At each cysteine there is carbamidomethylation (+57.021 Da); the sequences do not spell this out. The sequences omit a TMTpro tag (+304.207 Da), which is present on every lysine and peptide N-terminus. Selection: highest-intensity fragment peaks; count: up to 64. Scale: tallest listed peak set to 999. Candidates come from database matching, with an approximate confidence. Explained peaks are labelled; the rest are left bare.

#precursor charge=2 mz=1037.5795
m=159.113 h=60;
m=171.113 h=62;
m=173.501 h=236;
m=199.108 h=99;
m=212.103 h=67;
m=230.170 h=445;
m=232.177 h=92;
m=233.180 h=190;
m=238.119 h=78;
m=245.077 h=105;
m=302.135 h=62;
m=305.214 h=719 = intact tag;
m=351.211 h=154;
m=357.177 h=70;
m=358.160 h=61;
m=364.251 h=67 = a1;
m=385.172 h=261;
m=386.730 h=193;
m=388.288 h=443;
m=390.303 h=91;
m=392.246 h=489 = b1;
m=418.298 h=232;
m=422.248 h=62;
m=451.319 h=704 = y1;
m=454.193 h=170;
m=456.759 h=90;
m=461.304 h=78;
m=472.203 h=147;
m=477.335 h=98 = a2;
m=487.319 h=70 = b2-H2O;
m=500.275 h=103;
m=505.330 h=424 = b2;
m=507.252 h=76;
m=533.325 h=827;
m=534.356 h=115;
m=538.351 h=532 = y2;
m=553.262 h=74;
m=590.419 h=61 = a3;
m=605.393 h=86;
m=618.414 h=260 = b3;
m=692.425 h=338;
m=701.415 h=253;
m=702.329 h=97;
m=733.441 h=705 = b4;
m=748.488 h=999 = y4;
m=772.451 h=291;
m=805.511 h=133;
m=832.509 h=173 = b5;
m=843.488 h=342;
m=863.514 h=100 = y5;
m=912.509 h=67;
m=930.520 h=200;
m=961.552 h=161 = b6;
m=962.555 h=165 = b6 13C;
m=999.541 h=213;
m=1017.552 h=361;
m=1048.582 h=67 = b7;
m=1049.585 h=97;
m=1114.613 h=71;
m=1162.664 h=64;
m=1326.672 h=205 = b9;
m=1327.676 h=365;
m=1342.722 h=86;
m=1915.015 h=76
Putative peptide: SLLDVESYDPLSK
Confidence in the match: confident, 99%
Lower-ranked matches: -
Molecular formula: C81[13C]14H154N16[15N]4O30
Error: -2.2 ppm
Matched intensity: 43%
Cleavages seen: 11 of 12
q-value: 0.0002
Protein: Kelch repeat and BTB (POZ) domain containing 3 (Predicted), isoform CRA_a (Kbtbd3, A6KQJ4)
Protein's organism: Rattus norvegicus
Order not fixed by the main ion series: P10-L11

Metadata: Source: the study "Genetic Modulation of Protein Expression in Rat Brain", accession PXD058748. Sample from Rattus norvegicus. Conditions of this sample: material: whole brain. enzyme=trypsin. Fragment spectra were generated by HCD and measured on Orbitrap Fusion.